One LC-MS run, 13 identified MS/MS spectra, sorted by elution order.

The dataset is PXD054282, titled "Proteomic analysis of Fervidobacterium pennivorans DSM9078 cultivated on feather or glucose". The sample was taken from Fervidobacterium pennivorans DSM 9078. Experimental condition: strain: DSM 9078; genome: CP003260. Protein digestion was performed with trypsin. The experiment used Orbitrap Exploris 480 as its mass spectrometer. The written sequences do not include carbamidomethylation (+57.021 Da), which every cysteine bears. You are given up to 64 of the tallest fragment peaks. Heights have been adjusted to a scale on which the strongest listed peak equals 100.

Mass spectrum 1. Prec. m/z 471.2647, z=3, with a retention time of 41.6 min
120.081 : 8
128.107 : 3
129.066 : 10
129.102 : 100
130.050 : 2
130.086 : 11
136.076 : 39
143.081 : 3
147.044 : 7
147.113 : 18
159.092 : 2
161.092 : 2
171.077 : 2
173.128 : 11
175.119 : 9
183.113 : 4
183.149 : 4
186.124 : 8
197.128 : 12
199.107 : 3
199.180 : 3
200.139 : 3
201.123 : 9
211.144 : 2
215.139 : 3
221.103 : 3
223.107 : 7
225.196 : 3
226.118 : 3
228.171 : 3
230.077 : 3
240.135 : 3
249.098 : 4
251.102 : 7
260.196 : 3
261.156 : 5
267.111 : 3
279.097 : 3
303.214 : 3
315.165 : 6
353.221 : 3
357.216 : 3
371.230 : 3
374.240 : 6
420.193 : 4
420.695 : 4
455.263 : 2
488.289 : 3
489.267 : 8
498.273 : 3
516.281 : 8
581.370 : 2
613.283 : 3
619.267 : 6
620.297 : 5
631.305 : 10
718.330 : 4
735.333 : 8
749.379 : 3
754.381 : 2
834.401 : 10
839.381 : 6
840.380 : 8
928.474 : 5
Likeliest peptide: IEKLPLVDENNK
Est. probability: 90%
Mods: none
Mass error: +0.3 ppm
Backbone bonds with an ion: 7 of 11
Assigned peaks:
y1	147.11
y2	261.16
y5	619.27
y6	718.33
y8	928.47
b3	371.23
b5	581.37
y1-18	129.10
y1-17	130.09
b3-18	353.22
a2	215.14

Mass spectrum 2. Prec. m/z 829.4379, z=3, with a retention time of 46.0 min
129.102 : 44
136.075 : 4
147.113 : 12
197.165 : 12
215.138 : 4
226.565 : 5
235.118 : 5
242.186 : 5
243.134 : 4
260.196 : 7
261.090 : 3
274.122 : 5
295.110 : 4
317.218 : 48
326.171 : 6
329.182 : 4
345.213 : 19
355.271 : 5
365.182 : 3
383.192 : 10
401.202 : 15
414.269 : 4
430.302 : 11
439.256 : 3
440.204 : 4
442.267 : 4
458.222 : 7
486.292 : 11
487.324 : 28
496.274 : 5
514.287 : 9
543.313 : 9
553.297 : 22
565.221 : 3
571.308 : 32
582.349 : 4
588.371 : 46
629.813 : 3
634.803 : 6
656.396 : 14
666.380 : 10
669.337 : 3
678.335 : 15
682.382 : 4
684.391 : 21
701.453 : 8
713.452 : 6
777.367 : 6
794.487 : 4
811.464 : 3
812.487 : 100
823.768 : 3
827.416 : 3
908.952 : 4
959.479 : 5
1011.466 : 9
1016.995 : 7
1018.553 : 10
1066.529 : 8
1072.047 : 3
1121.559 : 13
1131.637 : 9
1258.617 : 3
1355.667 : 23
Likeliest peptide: KIIVDTYGGAIPHGGGAFSGKDPTK
Est. probability: 99%
Mods: none
Mass error: -1.9 ppm
Backbone bonds with an ion: 12 of 24
Assigned peaks:
y1	147.11
y3	345.21
y12	1121.56
y13	1258.62
y13^2	629.81
y14	1355.67
y14^2	678.34
y18^2	827.42
y19^2	908.95
y20^2	959.48
y21^2	1017.00
y22^2	1066.53
b2	242.19
b3	355.27
b10	1018.55
b11	1131.64
y1-18	129.10
y5-17	571.31
y14-18^2	669.34
prec-17^3	823.77
Imm-Y	136.08

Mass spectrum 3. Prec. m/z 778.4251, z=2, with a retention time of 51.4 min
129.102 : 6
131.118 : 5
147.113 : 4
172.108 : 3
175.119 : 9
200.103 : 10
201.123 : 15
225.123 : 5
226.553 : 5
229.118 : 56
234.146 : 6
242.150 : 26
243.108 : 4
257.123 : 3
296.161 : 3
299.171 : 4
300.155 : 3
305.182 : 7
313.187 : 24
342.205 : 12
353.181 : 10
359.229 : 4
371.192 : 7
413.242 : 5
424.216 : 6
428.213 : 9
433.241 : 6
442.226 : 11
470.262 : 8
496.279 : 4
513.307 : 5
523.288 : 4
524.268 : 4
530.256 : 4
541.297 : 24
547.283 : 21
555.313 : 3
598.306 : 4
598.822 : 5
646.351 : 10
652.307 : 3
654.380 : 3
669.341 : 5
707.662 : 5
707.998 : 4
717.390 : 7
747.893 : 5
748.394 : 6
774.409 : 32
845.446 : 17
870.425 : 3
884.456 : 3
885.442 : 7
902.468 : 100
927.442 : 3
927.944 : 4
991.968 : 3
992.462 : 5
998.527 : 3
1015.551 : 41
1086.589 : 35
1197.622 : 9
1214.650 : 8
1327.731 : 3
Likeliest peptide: VEIQAIGAGAVNQASK
Est. probability: 99%
Mods: none
Mass error: -0.6 ppm
Backbone bonds with an ion: 14 of 15
Assigned peaks:
y1	147.11
y2	234.15
y3	305.18
y4	433.24
y5	547.28
y6	646.35
y7	717.39
y8	774.41
y9	845.45
y10	902.47
y11	1015.55
y12	1086.59
y13	1214.65
y14	1327.73
b2	229.12
b3	342.21
b4	470.26
b5	541.30
b6	654.38
y1-18	129.10
y5-17	530.26
y10-18	884.46
y10-17	885.44
y11-17	998.53
y13-17	1197.62
y13-18^2	598.82
b5-18	523.29
b5-17	524.27
a2	201.12
internal QA-28	172.11
internal QA	200.10
internal IQ	242.15
internal NQ	243.11
internal GAGA	257.12
internal IGAG	299.17
internal IQA	313.19
internal EIQ-18	353.18
internal EIQ	371.19
internal EIQA	442.23

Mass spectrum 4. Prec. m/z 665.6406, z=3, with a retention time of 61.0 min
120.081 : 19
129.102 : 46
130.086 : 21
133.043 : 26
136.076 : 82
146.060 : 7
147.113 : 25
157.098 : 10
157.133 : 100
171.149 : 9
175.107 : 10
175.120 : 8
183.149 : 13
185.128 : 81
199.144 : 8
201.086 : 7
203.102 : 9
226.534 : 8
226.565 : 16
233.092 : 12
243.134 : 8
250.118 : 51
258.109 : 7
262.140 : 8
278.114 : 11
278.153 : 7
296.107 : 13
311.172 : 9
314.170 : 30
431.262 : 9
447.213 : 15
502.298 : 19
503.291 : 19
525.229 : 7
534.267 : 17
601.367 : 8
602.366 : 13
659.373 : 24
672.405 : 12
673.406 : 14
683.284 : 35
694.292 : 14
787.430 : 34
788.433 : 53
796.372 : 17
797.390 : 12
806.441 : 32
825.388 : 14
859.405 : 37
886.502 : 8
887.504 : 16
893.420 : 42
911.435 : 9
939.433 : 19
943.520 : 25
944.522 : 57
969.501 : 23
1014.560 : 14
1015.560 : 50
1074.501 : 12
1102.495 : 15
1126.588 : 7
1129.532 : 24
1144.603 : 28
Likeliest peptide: NYSVDRGFYPLGSCTMK
Est. probability: 90%
Mods: only the fixed ones
Mass error: -1.3 ppm
Backbone bonds with an ion: 7 of 16
Assigned peaks:
y1	147.11
y2	278.15
y6	683.28
y7	796.37
y8	893.42
y8^2	447.21
y15^2	859.41
b2	278.11
b8	939.43
b9	1102.50
y1-18	129.10
y1-17	130.09
a2	250.12
a8	911.44
a9	1074.50
Imm-F	120.08
Imm-C(cam)	133.04
Imm-Y	136.08
Apparently also in the isolation window: ALEAGVDAVANAVK, charge 2, m/z 664.36; its peaks: b2 185.13, b3 314.17, y4 431.26, y5 502.30, y6 601.37, y7 672.41, y8 787.43, y9 886.50, y10 943.52, y11 1014.56

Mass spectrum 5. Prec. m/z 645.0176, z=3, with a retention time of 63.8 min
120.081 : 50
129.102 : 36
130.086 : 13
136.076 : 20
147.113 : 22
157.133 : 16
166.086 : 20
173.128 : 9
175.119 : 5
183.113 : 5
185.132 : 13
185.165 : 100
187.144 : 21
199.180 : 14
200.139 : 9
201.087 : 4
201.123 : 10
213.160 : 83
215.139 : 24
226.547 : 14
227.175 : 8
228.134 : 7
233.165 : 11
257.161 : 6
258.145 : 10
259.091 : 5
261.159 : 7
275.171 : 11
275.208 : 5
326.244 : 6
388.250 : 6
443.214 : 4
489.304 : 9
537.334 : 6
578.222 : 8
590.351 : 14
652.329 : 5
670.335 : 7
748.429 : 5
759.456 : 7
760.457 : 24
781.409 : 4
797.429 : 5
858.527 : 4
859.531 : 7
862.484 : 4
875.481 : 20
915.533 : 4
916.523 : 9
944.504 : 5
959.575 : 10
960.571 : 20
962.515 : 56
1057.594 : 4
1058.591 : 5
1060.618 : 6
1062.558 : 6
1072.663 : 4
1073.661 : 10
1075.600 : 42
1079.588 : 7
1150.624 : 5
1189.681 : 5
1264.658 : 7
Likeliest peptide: LAEELLNAYNNTGAAIKK
Est. probability: 90%
Mods: none
Mass error: -0.3 ppm
Backbone bonds with an ion: 7 of 17
Assigned peaks:
y1	147.11
y2	275.21
y9	916.52
y10	1079.59
y11	1150.62
y12	1264.66
b4	443.21
y1-18	129.10
y1-17	130.09
y10-17	1062.56
a2	157.13
Imm-Y	136.08
Apparently also in the isolation window: VLLSDGLTTIQK, charge 2, m/z 644.38; its peaks: b2 213.16, y2 275.17, b3 326.24, y4 489.30, y5 590.35, y7 760.46, y8 875.48, y9 962.52, y10 1075.60

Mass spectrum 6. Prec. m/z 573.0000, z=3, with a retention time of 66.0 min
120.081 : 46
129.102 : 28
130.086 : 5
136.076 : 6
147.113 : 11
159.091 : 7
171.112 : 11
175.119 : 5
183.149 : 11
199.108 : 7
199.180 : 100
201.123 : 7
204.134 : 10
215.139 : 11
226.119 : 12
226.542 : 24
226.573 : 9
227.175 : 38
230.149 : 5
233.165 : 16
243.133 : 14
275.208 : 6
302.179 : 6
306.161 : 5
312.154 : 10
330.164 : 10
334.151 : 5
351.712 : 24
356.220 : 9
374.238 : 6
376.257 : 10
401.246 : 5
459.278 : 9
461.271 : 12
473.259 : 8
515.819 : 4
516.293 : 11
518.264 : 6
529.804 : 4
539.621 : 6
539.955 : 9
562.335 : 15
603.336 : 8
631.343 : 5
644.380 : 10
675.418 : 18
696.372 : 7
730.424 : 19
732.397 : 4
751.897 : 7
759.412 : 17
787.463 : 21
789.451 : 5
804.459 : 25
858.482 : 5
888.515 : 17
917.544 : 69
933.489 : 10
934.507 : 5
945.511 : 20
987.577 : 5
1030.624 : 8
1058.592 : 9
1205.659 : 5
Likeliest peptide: PEKYIVVTGGVLSGIGK
Est. probability: 90%
Mods: none
Mass error: -2.3 ppm
Backbone bonds with an ion: 9 of 16
Assigned peaks:
y1	147.11
y2	204.13
y4	374.24
y5	461.27
y9	787.46
y10	888.52
y11	987.58
b4	518.26
b5	631.34
b6	730.42
y1-18	129.10
y1-17	130.09
a2	199.11
Imm-Y	136.08

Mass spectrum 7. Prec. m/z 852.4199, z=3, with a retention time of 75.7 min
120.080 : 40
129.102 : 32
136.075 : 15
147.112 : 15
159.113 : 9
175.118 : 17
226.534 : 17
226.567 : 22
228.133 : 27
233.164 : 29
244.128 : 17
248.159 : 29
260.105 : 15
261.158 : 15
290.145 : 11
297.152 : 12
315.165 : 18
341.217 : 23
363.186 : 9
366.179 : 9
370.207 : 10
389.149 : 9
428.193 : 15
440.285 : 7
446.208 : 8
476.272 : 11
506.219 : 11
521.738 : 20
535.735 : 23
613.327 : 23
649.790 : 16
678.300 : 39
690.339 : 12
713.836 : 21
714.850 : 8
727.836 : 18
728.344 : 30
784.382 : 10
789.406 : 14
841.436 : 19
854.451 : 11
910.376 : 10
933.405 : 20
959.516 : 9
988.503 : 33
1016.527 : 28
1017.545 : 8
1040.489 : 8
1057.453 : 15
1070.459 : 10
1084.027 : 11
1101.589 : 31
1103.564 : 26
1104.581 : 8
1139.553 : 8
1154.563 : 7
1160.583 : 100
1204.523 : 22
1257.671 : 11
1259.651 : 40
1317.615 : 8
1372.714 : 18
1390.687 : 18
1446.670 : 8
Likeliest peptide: IFQHEYDHLDGVLFIDHLDTK
Est. probability: 99%
Mods: none
Mass error: -4.4 ppm
Backbone bonds with an ion: 16 of 20
Assigned peaks:
y1	147.11
y2	248.16
y3	363.19
y4	476.27
y5	613.33
y6	728.34
y7	841.44
y8	988.50
y9	1101.59
y11	1257.67
y12	1372.71
y18^2	1084.03
b2	261.16
b7	933.41
b8	1070.46
b8^2	535.74
b10^2	649.79
b11^2	678.30
b12^2	727.84
b13^2	784.38
b17^2	1040.49
b19^2	1154.56
y1-18	129.10
a2	233.16
Imm-F	120.08
Imm-Y	136.08
Apparently also in the isolation window: SVGAMVGSGGIVAITDDR, charge 2, m/z 852.93; its peaks: y1 175.12, b3 244.13, y2 290.15, b4 315.17, b5 446.21, y4 506.22, y6 690.34, y7 789.41, y9 959.52, y10 1016.53, y11 1103.56, y12 1160.58, y13 1259.65, y14 1390.69

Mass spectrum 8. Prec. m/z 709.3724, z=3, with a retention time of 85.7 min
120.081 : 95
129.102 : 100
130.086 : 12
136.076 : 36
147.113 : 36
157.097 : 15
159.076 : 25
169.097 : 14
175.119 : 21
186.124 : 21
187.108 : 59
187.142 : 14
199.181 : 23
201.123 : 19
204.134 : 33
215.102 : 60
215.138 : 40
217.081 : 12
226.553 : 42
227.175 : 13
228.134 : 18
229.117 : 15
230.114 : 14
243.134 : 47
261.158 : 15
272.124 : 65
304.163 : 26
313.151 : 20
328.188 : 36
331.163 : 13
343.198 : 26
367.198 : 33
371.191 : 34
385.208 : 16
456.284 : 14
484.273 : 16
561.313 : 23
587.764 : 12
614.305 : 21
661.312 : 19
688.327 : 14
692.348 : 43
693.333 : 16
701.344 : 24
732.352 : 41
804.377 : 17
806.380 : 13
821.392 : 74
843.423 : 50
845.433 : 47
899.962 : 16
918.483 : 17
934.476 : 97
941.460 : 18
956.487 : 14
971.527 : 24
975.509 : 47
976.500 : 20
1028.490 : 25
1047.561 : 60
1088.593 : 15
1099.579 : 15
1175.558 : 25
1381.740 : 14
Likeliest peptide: VDLLSEEQIQKFESIYGK
Est. probability: 90%
Mods: none
Mass error: +0.5 ppm
Backbone bonds with an ion: 8 of 17
Assigned peaks:
y1	147.11
y2	204.13
y3	367.20
y7	843.42
y8	971.53
y9	1099.58
y15^2	899.96
b2	215.10
b3	328.19
y1-18	129.10
y1-17	130.09
y2-18	186.12
a2	187.11
internal EQI	371.19
Imm-F	120.08
Imm-Y	136.08
Apparently also in the isolation window: SAATLGGWMLGINK, charge 2, m/z 709.88; its peaks: b2 159.08, b3 230.11, y2 261.16, b4 331.16, y8 918.48, y9 975.51, y10 1088.59

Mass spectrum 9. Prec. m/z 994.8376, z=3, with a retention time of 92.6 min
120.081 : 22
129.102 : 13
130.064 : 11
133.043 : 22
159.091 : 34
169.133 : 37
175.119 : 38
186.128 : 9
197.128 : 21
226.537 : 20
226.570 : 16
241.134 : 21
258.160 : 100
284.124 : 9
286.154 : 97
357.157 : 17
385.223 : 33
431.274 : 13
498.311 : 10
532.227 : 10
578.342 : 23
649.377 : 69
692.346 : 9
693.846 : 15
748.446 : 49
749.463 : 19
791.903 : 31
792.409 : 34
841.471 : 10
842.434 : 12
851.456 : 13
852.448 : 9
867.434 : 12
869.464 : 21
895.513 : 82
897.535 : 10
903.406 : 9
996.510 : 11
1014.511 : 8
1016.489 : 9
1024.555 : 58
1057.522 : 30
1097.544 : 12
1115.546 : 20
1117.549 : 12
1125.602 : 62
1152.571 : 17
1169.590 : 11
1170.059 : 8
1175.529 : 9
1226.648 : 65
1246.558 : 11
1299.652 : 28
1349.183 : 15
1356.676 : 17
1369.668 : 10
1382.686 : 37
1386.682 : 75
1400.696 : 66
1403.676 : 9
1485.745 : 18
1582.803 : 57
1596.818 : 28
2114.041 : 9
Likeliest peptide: WVVLFSHPADFTPVCTTEFVAFQKR
Est. probability: 99%
Mods: only the fixed ones
Mass error: +0.4 ppm
Backbone bonds with an ion: 18 of 24
Assigned peaks:
y1	175.12
y3	431.27
y4	578.34
y5	649.38
y6	748.45
y7	895.51
y8	1024.56
y9	1125.60
y10	1226.65
y11	1386.68
y11^2	693.85
y12	1485.75
y13	1582.80
y13^2	791.90
y14^2	842.43
y18	2114.04
y18^2	1057.52
y23^2	1349.18
b2	286.15
b3	385.22
b4	498.31
b7	869.46
b10	1152.57
b11	1299.65
b12	1400.70
b14	1596.82
y11-17	1369.67
y19-17^2	1117.55
b7-18	851.46
b12-18	1382.69
a2	258.16
a7	841.47
internal PV-28	169.13
internal PV	197.13
internal PAD	284.12
internal PVC	357.16
Imm-F	120.08
Imm-C(cam)	133.04
Imm-W	159.09
y13^2 13C	792.41

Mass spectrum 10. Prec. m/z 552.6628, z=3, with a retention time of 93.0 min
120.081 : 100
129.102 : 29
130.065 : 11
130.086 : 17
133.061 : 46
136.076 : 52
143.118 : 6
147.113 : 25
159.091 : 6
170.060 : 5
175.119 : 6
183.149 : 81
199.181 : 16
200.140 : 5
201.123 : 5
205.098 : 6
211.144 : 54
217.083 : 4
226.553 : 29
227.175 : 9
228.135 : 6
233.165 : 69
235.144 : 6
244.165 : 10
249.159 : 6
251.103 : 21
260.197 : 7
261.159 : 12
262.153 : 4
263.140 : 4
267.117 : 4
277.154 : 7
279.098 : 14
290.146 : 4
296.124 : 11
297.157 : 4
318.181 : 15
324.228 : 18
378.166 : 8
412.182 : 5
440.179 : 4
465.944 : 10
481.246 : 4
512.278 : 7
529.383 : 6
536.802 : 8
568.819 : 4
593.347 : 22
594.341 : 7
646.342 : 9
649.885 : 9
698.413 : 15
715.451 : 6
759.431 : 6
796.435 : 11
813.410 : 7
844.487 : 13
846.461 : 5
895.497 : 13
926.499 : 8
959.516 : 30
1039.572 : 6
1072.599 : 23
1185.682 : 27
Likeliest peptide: FIPILLDEADRIIK
Est. probability: 99%
Mods: none
Mass error: +0.5 ppm
Backbone bonds with an ion: 10 of 13
Assigned peaks:
y1	147.11
y2	260.20
y4	529.38
y6	715.45
y7	844.49
y8	959.52
y9	1072.60
y9^2	536.80
y10	1185.68
y10^2	593.35
y11^2	649.89
y12^2	698.41
y12^3	465.94
b2	261.16
y1-18	129.10
y1-17	130.09
a2	233.17
internal IPI	324.23
Imm-F	120.08

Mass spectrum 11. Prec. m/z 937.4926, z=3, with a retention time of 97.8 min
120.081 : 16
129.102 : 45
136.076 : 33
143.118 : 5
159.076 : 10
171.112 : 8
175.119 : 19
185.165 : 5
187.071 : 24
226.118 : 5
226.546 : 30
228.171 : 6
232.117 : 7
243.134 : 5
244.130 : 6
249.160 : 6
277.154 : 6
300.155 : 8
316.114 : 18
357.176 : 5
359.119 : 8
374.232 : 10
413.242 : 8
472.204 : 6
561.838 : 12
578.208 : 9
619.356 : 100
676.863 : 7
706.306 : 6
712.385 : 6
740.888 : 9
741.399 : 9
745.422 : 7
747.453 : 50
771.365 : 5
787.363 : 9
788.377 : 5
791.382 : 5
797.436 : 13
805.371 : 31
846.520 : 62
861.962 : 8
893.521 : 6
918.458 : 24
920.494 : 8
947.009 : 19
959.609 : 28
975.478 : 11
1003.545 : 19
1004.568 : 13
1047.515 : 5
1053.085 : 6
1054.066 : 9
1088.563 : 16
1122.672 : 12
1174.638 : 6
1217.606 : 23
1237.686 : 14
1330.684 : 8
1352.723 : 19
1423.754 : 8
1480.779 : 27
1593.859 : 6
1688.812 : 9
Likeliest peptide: GEEFDKVLGLELGADDYIVKPFSIR
Est. probability: 99%
Mods: none
Mass error: +0.8 ppm
Backbone bonds with an ion: 20 of 24
Assigned peaks:
y1	175.12
y5	619.36
y6	747.45
y6^2	374.23
y7	846.52
y8	959.61
y9	1122.67
y9^2	561.84
y10	1237.69
y11	1352.72
y11^2	676.86
y12	1423.75
y12^2	712.39
y13	1480.78
y13^2	740.89
y14	1593.86
y14^2	797.44
y15^2	861.96
y17^2	947.01
y18^2	1003.55
y19^2	1053.09
y21^2	1174.64
b2	187.07
b3	316.11
b5	578.21
b6	706.31
b7	805.37
b8	918.46
b9	975.48
b10	1088.56
b11	1217.61
b12	1330.68
b16	1688.81
b7-18	787.36
a2	159.08
internal LG-28	143.12
internal LG	171.11
internal KV	228.17
internal LE	243.13
internal DK	244.13
internal YI-28	249.16
internal YI	277.15
internal GLE	300.16
internal LGAD	357.18
internal GADD	359.12
internal LGLE	413.24
Imm-F	120.08
Imm-Y	136.08

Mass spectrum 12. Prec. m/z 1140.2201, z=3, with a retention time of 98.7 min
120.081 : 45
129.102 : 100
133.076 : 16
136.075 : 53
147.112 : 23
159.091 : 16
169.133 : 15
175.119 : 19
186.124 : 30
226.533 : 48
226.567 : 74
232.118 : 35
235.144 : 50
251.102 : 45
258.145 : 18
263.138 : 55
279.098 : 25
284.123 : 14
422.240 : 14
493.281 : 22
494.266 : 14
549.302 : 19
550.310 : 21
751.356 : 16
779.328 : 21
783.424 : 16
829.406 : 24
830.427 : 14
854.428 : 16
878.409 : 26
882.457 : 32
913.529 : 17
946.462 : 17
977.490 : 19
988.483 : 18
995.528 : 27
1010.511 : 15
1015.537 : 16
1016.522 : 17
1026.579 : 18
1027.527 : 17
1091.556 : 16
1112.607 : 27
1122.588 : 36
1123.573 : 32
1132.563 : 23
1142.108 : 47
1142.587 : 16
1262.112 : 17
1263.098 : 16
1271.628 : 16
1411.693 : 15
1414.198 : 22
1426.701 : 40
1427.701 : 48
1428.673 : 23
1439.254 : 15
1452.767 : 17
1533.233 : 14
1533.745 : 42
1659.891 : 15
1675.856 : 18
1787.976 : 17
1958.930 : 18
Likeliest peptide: DYEGKWVVLFSHPADFTPVCTTEFVAFQK
Est. probability: 90%
Mods: only the fixed ones
Mass error: +0.1 ppm
Backbone bonds with an ion: 9 of 28
Assigned peaks:
y1	147.11
y3	422.24
y4	493.28
y12	1426.70
b2	279.10
b6	779.33
b7	878.41
b8	977.49
b16^2	946.46
y1-18	129.10
y2-17	258.15
y14-17^2	829.41
y22-18^2	1262.11
b17-17^2	988.48
a2	251.10
internal PAD	284.12
Imm-F	120.08
Imm-Y	136.08
Imm-W	159.09
y12 13C	1427.70

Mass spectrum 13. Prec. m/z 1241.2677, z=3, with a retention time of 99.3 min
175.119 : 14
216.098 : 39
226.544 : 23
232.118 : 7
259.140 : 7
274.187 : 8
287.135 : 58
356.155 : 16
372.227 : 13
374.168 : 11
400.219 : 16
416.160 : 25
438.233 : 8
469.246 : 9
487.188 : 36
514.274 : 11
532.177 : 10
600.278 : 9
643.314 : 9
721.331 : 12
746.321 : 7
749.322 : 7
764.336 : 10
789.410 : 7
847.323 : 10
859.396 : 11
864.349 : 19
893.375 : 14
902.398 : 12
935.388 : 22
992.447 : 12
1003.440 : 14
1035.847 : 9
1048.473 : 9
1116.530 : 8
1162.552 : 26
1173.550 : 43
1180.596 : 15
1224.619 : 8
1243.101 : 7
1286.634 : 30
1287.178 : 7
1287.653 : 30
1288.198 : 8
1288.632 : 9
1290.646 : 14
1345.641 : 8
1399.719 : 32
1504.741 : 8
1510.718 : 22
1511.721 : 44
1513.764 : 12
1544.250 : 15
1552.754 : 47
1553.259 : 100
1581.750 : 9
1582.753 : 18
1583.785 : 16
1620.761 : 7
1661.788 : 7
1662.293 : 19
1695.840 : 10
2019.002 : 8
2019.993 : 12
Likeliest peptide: SGAAISMPGMMDTILNLGLNDETVKGLVEMTNNER
Est. probability: 90%
Mods: none
Mass error: -0.5 ppm
Backbone bonds with an ion: 10 of 34
Assigned peaks:
y1	175.12
y6	764.34
y7	893.38
y8	992.45
y10	1162.55
y11	1290.65
y28^2	1552.75
y30^2	1661.79
b3	216.10
b4	287.14
b5	400.22
y6-18	746.32
y28-17^2	1544.25
b7-18	600.28
a4	259.14
a5	372.23
y28^2 13C	1553.26
y30^2 13C	1662.29